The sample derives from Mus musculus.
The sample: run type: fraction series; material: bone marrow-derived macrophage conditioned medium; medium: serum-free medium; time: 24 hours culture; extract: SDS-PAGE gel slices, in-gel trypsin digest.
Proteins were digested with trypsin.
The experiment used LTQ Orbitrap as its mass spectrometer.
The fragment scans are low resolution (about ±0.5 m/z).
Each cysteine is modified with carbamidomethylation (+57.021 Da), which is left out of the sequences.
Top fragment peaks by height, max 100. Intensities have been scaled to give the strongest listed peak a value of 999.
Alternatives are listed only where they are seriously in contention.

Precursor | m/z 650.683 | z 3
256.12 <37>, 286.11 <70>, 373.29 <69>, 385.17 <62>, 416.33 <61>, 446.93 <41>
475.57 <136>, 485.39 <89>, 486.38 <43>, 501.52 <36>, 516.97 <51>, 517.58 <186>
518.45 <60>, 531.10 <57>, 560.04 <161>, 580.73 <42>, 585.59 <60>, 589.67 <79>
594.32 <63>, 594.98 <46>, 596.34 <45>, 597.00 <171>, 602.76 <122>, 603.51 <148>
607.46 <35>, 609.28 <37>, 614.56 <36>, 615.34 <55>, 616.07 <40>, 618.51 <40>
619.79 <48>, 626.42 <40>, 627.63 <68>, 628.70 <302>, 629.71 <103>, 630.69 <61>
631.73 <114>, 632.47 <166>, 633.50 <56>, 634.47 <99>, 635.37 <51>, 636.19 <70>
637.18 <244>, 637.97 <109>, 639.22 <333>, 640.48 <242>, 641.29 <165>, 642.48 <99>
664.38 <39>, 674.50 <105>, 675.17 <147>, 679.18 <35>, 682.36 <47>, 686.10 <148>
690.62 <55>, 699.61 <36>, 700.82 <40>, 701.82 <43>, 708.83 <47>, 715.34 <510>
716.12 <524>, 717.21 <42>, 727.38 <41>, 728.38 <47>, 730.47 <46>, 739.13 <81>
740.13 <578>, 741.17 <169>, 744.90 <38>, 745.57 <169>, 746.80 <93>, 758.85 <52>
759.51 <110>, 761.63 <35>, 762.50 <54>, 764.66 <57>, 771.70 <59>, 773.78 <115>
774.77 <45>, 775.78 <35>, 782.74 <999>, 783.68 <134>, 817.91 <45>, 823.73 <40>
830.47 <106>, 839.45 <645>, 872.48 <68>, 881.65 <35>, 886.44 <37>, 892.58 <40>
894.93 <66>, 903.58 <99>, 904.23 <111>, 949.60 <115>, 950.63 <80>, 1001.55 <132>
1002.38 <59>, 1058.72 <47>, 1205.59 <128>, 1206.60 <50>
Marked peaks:
y3	416.33
y6	745.57
y7	892.58
y8	949.60
y8 2+	475.57
y11 2+	674.50
y12 2+	739.13
y13 2+	782.74
y14 2+	839.45
y14 3+	560.04
y15 2+	903.58
y16 3+	631.73
b7	759.51
b8	872.48
b9	1001.55
b10	1058.72
b11	1205.59
b11 2+	603.51
y8 isotope	950.63
b9 isotope	1002.38
b11 isotope	1206.60
Peptide: GSELSERIEGFVETLKR [high, 99%]
Modifications: none
Chemical formula: C84H140N24O29
Calculated mass: 1949.0218 Da
Share of listed intensity explained: 32%
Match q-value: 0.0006
Organism: Mus musculus
Residues the ladder does not order: V12-T14, L15-R17